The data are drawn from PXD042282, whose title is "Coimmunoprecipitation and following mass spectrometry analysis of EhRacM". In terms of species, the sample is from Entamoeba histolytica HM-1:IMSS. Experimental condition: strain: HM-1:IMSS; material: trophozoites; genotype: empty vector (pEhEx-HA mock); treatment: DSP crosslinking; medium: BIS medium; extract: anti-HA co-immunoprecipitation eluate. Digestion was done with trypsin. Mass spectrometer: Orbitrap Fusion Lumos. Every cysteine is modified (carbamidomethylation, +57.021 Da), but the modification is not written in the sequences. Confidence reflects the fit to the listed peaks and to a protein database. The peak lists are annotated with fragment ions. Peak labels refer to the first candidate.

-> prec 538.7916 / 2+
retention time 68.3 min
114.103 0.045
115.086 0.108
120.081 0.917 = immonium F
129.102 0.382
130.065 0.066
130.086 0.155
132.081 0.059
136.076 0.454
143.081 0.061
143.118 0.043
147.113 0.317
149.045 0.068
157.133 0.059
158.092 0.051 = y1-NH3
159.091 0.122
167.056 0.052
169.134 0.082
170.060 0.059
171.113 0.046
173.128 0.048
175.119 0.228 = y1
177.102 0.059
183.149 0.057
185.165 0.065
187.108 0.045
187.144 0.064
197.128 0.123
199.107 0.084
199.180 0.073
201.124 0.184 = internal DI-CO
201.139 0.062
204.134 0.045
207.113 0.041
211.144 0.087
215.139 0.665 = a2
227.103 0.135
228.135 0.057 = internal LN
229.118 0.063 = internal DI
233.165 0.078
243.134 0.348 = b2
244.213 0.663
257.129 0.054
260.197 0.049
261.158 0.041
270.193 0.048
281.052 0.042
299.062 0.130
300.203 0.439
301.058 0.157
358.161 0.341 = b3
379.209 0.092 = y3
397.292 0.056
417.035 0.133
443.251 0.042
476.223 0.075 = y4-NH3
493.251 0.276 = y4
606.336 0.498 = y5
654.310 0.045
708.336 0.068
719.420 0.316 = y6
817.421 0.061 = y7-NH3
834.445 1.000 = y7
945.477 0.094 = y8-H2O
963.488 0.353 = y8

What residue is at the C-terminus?
The residue is arginine (R).

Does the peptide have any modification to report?
No, none.

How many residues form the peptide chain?
Residue count: 9.

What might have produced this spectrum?
LEDILNGFR
Certainty: 99%

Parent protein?
UBA domain-containing protein (EHI_005860, C4M2M1), residues 216 to 224.